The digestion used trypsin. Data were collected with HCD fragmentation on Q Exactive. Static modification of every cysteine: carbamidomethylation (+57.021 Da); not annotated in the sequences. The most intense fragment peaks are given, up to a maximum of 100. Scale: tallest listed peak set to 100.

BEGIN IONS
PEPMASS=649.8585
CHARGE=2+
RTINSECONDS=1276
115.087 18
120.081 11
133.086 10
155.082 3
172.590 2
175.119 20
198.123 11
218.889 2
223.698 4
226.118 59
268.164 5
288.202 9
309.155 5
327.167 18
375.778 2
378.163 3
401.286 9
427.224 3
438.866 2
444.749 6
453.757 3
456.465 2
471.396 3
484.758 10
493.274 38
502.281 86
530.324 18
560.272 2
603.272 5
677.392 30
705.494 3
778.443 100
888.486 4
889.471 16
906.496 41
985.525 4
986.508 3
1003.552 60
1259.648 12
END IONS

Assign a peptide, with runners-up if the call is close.
* [-17.0265]-QAIPQTFEILR 0.99

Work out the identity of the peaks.
120.081 imm. F | 155.082 a2 | 175.119 y1 | 198.123 int PQ-CO | 226.118 int PQ | 268.164 a3 | 288.202 y2 | 309.155 int PQT-H2O | 327.167 int PQT | 378.163 int TFE | 401.286 y3 | 444.749 y7-H2O++ | 453.757 y7++ | 493.274 y8-H2O++ | 502.281 y8++ | 530.324 y4 | 603.272 int PQTFE | 677.392 y5 | 778.443 y6 | 888.486 y7-H2O | 889.471 y7-NH3 | 906.496 y7 | 1003.552 y8

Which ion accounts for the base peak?
The peak at m/z 778.443 comes from y6, that is, the last 6 residues (TFEILR), charge 1+.